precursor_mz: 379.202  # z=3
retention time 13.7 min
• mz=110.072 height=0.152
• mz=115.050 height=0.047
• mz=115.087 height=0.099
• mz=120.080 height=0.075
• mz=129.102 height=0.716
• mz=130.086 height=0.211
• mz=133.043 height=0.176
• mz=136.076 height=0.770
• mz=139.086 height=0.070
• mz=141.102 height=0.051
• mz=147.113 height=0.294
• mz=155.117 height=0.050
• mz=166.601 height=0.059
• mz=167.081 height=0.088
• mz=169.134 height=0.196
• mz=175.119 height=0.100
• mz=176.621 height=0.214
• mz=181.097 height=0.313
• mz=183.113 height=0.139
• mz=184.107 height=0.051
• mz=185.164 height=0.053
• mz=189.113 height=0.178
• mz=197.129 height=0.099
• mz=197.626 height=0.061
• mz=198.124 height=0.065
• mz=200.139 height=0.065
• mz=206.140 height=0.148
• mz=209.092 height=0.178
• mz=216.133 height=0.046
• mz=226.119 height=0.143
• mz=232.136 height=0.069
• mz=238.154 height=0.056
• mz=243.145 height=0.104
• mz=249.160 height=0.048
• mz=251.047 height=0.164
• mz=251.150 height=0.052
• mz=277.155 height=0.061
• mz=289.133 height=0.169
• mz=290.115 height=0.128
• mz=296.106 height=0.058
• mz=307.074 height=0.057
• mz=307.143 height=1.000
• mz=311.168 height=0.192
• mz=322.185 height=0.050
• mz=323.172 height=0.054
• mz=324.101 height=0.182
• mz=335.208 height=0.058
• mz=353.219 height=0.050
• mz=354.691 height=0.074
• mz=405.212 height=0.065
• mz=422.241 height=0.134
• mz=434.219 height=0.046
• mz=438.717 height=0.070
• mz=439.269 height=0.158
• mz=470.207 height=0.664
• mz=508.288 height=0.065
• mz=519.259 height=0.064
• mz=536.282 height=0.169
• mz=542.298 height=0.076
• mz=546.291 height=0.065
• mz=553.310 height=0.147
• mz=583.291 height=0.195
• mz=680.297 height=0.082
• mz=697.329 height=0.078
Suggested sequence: NKPVNLYC[+57.0215]K (0.99)
Calculated mass: 1134.5856 Da; Share of listed intensity explained: 63%; Bonds covered: 6 of 8; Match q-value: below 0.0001; Protein: Netrin receptor UNC5C (UNC5C, O95185); Location: 76-84; Precursor neutral mass: 1134.584 Da; Residues the ladder does not order: N1-K2, P3-V4
Fragment matches: 307.143 y_2 | 136.076 immonium Y | 129.102 y_1-H2O | 470.207 y_3 | 147.113 y_1 | 130.086 y_1-NH3 | 169.134 int PV-CO | 583.291 y_4 | 324.101 int YC[+57.0215] | 133.043 immonium C(cam) | 289.133 y_2-H2O | 536.282 b_5-NH3 | 439.269 b_4 | 553.310 b_5 | 226.119 b_2-NH3 | 422.241 b_4-NH3 | 290.115 y_2-NH3 | 243.145 b_2 | 197.129 int PV | 697.329 y_5 | 438.717 y_7-NH3 2+ | 277.155 b_5 2+ | 296.106 int YC[+57.0215]-CO | 323.172 b_3-NH3 | 322.185 b_3-H2O

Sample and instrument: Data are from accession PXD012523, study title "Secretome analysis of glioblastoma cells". Organism of origin: Homo sapiens. Conditions of this sample: strain: LN308 glioblastoma cell line; material: conditioned medium (secretome); medium: serum-free DMEM; extract: ethanol-precipitated proteins, tryptic digest. Cleavage enzyme: trypsin. Recorded with HCD fragmentation (instrument: Q Exactive).